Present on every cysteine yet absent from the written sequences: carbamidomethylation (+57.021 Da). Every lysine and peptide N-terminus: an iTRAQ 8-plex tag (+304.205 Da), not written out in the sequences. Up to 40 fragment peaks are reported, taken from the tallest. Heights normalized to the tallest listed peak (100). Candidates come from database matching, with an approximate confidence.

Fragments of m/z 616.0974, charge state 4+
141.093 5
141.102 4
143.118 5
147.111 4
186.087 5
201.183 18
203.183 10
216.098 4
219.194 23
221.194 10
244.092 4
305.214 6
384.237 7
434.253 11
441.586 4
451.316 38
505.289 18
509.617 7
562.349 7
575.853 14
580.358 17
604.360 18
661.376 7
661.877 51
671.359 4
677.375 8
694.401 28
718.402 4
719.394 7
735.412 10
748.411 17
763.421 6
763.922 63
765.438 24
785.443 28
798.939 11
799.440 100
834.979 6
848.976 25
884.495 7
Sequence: EAVNKGDFGAVANEK
Confidence in the match: 99%
Molecular formula: C87[13C]21H177N28[15N]3O33
Precursor mass error: -5.5 ppm
Bonds covered: 13 of 14
Assigned peaks: b10++ at 799.440; b9++ at 763.922; b7++ at 661.877; y1 at 451.316; y3 at 694.401; b11++ at 848.976; y4 at 765.438; b2 at 505.289; b3 at 604.360; y4-NH3 at 748.411; y2 at 580.358; b5++ at 575.853; b1 at 434.253; b8++ at 735.412; y3-NH3 at 677.375; b12++ at 884.495; internal NKGD at 719.394; y2-H2O at 562.349; cleaved tag at 305.214; internal AN at 186.087; internal NE-CO at 216.098; b4 at 718.402; internal NE at 244.092

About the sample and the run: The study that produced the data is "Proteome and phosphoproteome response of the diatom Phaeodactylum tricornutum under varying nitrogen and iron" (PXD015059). Sample source (organism): Phaeodactylum tricornutum. The sample: material: cells; fraction: fraction 2. These spectra were measured on LTQ Orbitrap Velos.